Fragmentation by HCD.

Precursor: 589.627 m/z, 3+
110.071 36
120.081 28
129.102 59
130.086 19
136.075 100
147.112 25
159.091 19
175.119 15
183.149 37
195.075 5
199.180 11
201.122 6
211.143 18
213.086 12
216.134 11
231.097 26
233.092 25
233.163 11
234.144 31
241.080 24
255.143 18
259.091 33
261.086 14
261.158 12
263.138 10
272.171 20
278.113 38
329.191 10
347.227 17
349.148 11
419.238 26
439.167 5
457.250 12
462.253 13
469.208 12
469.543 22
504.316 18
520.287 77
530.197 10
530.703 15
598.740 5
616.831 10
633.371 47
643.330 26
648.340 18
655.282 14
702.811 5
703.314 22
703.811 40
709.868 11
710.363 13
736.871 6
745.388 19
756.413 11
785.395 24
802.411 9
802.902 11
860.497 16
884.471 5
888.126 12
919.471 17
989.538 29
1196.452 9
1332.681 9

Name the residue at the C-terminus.
Arginine, written R.

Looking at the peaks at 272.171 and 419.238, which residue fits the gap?
The observed gap, 147.067, agrees with the residue mass of phenylalanine (F), 147.068.

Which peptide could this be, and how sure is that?
- YNAADDKENLITFPR 99%

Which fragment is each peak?
175.119 y1
272.171 y2
419.238 y3
520.287 y4
633.371 y5
860.497 y7
989.538 y8
616.831 y10 2+
709.868 y12 2+
745.388 y13 2+
802.411 y14 2+
278.113 b2
349.148 b3
255.143 y2-NH3
736.871 y13-NH3 2+
261.086 b2-NH3
120.081 imm F
136.075 imm Y
710.363 y12 2+ M+1